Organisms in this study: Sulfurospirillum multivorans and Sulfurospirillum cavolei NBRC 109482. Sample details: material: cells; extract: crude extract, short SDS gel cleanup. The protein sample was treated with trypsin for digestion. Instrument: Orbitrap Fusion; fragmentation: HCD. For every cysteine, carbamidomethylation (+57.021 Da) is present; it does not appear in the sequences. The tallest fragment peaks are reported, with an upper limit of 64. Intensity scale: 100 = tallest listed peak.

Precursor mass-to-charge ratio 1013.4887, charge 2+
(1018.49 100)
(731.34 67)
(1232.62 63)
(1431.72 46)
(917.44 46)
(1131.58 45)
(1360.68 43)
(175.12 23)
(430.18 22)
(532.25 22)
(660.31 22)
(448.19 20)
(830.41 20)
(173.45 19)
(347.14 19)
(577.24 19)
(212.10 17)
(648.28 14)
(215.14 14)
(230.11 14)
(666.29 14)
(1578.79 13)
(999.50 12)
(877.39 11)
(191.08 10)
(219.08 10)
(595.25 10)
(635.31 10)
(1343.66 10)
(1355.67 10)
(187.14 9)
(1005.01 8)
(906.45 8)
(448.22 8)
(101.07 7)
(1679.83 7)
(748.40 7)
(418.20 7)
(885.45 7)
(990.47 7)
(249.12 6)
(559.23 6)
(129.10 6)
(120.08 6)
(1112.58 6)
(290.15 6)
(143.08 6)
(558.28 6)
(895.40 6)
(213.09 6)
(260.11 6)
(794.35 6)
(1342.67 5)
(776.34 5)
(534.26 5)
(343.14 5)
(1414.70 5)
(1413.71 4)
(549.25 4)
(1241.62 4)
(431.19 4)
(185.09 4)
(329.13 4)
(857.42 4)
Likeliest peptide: SMQTFAQTITSVAQNQDR
Certainty: high
Elemental formula: C83H136N26O31S
Calculated monoisotopic mass: 2024.9586 Da
Share of listed intensity explained: 85%
Backbone bonds with an ion: 16 of 17
Taxon: Sulfurospirillum multivorans
Stretches of unproven order: S1-M2
Peak identities: 101.07 (Q immonium), 120.08 (F immonium), 175.12 (y1), 187.14 (int TI-CO), 191.08 (a2), 212.10 (int QT-H2O), 215.14 (int TI), 219.08 (b2), 230.11 (int QT), 249.12 (int TF), 260.11 (int MQ), 290.15 (y2), 329.13 (b3-H2O), 347.14 (b3), 418.20 (y3), 430.18 (b4-H2O), 448.19 (b4), 448.22 (int QTFA), 532.25 (y4), 577.24 (b5-H2O), 595.25 (b5), 648.28 (b6-H2O), 660.31 (y5), 666.29 (b6), 731.34 (y6), 776.34 (b7-H2O), 794.35 (b7), 830.41 (y7), 877.39 (b8-H2O), 895.40 (b8), 917.44 (y8), 990.47 (b9-H2O), 1018.49 (y9), 1131.58 (y10), 1232.62 (y11), 1342.67 (y12-H2O), 1343.66 (y12-NH3), 1360.68 (y12), 1413.71 (y13-H2O), 1414.70 (y13-NH3), 1431.72 (y13), 1578.79 (y14), 1679.83 (y15)